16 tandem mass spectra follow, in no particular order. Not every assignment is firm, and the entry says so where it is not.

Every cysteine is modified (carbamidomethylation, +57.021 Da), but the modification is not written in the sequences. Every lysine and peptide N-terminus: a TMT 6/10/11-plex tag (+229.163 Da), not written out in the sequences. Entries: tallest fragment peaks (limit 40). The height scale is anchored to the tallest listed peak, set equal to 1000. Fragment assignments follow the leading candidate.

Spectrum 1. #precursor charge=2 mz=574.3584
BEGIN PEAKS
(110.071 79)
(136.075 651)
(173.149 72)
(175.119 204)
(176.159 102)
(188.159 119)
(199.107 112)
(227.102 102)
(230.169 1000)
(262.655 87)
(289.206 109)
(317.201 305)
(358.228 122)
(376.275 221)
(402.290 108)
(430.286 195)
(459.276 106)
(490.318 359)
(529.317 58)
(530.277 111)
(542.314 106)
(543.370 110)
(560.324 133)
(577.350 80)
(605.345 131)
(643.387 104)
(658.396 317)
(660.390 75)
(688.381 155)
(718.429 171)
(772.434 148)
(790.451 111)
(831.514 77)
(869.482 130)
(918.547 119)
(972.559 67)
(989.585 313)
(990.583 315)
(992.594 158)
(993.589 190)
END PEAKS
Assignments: y1 at 376.275, y5 at 718.429, y6 at 831.514, b1 at 317.201, b2 at 430.286, b6 at 772.434, a1 at 289.206, a2 at 402.290, cleaved tag at 230.169
Best candidate: SLAAAEK 55%

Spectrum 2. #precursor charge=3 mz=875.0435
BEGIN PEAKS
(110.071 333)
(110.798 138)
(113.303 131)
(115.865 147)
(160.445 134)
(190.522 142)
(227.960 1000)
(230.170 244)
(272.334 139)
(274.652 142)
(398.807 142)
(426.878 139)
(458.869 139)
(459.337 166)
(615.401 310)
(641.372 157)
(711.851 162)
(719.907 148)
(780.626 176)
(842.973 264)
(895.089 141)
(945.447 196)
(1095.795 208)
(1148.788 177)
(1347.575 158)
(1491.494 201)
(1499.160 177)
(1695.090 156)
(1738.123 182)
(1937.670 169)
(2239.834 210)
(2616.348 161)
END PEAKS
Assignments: nothing assigned
Best candidate: unknown

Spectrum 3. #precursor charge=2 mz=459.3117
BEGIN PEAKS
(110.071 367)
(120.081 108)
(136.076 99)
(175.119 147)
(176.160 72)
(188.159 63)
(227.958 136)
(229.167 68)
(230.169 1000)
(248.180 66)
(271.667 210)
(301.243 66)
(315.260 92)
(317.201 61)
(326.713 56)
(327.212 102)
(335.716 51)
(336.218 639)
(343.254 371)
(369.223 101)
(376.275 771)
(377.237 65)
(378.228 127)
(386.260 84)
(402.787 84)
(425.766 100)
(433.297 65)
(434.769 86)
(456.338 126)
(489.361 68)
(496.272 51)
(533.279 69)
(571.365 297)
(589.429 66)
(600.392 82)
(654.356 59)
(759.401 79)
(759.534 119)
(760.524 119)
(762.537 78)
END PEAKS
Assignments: nothing assigned
Best candidate: no peptide assigned

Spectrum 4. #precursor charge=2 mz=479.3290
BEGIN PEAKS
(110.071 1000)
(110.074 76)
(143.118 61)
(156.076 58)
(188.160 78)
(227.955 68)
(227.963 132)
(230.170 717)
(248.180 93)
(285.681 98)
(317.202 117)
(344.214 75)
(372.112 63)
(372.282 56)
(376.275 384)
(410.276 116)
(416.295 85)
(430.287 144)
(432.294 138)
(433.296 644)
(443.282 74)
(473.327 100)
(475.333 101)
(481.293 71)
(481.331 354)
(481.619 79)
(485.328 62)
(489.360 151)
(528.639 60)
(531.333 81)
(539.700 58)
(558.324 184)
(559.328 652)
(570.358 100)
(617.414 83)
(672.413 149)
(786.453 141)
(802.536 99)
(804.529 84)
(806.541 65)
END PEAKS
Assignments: nothing assigned
Best candidate: no reliable match

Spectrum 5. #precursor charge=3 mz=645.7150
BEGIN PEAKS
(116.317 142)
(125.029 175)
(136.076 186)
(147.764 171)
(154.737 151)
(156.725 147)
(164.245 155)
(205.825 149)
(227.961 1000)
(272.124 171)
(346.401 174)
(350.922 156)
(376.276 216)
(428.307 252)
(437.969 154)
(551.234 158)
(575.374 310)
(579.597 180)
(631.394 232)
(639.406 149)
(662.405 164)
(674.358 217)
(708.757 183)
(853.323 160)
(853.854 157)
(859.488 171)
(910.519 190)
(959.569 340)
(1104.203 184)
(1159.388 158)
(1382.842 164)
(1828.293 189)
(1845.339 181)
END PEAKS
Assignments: y5 at 631.394, y8 at 959.569, b2 at 428.307, b3 at 575.374, b4 at 662.405, b6-H2O at 859.488
Best candidate: VVFSNTVQSLMVIIR 90%
Bond coverage: 5 of 14
Order not shown by the fragments: V1-V2, N5-V7, Q8-L10, M11-R15

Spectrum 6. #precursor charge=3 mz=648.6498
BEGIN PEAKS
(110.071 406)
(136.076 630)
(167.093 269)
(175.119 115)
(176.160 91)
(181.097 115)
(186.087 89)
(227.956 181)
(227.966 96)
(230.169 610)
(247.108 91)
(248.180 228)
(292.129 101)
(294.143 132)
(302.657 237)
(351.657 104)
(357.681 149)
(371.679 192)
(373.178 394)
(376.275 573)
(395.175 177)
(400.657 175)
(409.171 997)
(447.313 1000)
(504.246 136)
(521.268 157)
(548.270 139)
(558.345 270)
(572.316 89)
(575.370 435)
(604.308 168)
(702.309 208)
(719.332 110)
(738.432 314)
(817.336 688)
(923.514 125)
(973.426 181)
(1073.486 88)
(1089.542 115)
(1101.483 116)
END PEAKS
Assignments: nothing assigned
Best candidate: unassigned

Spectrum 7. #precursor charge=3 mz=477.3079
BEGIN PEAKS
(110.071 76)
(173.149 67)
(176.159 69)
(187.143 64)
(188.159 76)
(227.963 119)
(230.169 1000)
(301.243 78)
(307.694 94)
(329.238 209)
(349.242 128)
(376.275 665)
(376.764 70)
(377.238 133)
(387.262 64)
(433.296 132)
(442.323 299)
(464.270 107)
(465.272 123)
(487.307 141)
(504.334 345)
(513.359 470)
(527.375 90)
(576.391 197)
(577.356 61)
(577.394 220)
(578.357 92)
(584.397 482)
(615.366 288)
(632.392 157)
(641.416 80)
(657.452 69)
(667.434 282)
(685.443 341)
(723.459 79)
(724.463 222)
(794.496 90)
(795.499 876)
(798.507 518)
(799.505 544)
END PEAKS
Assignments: y1 at 376.275, y2 at 504.334, y3 at 632.392, b1 at 329.238, b2 at 442.323, b3 at 513.359, b4 at 584.397, b5 at 685.443, y2-NH3 at 487.307, y3-NH3 at 615.366, b5-H2O at 667.434, a1 at 301.243, a5 at 657.452, cleaved tag at 230.169
Best candidate: VIAATLQQK 99%
Bond coverage: 8 of 8
Order not shown by the fragments: none

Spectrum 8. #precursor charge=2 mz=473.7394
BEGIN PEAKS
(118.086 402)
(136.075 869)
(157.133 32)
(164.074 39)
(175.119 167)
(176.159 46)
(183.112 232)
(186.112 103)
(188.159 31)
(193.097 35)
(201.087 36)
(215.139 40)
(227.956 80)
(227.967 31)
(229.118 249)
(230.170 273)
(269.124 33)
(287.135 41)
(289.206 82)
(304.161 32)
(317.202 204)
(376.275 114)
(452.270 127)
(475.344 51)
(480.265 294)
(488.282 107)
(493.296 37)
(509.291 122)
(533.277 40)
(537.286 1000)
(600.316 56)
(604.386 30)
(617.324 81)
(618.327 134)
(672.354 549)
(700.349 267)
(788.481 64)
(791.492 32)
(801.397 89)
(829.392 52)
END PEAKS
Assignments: nothing assigned
Best candidate: no reliable match

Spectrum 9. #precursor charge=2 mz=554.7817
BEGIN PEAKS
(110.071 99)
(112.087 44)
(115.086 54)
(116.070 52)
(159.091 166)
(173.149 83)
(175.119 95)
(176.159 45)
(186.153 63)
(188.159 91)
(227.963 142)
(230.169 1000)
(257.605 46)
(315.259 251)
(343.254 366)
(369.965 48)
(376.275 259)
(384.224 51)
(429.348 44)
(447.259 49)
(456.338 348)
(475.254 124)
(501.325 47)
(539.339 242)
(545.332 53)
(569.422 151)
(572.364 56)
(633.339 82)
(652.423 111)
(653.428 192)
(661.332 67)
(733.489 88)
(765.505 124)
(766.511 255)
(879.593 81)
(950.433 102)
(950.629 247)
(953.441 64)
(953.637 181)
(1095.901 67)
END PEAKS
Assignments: nothing assigned
Best candidate: no reliable match

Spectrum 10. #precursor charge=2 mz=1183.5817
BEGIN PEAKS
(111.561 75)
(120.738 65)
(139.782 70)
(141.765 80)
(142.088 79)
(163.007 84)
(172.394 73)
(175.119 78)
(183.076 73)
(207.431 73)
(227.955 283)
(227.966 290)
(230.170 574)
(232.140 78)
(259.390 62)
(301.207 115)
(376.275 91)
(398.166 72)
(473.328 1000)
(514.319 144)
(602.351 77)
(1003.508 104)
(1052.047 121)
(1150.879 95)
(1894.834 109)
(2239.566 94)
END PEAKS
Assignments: nothing assigned
Best candidate: no peptide assigned

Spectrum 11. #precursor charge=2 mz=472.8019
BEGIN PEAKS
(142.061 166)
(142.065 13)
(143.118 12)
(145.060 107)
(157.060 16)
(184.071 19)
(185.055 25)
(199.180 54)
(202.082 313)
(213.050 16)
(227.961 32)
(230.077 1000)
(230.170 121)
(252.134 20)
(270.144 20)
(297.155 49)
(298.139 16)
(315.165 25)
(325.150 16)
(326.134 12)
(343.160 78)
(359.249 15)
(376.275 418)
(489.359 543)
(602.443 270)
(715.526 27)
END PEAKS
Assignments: nothing assigned
Best candidate: no peptide assigned

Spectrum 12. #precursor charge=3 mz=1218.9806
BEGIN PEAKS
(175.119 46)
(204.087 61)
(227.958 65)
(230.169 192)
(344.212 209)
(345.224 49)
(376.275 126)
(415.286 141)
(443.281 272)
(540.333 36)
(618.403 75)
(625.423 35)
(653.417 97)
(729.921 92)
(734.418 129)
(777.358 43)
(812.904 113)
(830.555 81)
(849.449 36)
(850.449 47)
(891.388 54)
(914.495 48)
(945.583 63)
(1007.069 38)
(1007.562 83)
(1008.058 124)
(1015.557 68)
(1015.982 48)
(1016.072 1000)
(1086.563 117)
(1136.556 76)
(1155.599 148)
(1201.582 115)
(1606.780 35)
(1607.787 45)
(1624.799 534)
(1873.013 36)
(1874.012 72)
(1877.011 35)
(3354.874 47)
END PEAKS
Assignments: nothing assigned
Best candidate: no confident match

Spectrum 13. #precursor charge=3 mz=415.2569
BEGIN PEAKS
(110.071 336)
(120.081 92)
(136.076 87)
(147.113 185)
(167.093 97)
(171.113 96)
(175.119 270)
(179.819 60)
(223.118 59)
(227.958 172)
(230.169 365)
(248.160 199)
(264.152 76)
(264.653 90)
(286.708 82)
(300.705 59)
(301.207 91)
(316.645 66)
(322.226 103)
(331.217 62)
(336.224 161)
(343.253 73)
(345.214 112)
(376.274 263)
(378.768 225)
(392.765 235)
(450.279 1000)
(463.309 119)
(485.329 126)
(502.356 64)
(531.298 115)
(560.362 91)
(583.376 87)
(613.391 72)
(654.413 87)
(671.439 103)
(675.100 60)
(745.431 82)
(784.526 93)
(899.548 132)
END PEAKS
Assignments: y1 at 175.119, b1 at 343.253, b4 at 671.439, b5 at 784.526, b6 at 899.548, b4-NH3 at 654.413
Best candidate: LNTLIDIGR 75%

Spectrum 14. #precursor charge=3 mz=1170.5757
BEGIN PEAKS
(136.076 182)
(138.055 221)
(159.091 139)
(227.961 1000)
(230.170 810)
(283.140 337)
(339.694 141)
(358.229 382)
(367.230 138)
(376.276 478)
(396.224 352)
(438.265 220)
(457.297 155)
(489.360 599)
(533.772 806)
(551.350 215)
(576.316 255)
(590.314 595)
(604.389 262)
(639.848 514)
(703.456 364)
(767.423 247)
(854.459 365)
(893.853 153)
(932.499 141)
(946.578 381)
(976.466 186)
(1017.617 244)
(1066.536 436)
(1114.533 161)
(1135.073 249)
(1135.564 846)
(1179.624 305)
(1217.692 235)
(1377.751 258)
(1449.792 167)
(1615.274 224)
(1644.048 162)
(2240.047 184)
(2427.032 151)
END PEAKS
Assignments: nothing assigned
Best candidate: unassigned

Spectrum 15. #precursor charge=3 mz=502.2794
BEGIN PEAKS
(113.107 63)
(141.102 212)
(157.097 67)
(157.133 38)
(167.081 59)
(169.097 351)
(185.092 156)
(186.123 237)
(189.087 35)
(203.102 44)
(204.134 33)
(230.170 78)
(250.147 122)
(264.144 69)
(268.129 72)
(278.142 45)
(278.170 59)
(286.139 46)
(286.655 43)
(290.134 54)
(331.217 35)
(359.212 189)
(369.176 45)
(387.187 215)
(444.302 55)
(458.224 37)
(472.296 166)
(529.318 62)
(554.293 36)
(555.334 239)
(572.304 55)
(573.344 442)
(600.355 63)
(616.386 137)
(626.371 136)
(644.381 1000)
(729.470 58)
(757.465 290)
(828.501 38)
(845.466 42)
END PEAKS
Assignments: nothing assigned
Best candidate: unidentified

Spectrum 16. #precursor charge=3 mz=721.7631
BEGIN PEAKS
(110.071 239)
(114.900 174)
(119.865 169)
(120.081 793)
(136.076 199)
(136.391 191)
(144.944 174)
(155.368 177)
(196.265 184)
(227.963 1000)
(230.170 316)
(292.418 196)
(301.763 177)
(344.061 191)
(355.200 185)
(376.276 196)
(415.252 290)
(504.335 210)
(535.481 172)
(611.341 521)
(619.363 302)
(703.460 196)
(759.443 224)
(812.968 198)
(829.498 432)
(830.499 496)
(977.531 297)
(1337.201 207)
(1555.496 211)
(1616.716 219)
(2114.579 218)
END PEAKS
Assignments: nothing assigned
Best candidate: no reliable match

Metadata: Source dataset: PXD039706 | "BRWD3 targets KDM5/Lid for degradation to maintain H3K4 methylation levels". The sample material stems from Drosophila melanogaster. The digesting enzyme was trypsin. Peptides were fragmented with HCD and the spectra were recorded on Orbitrap Fusion.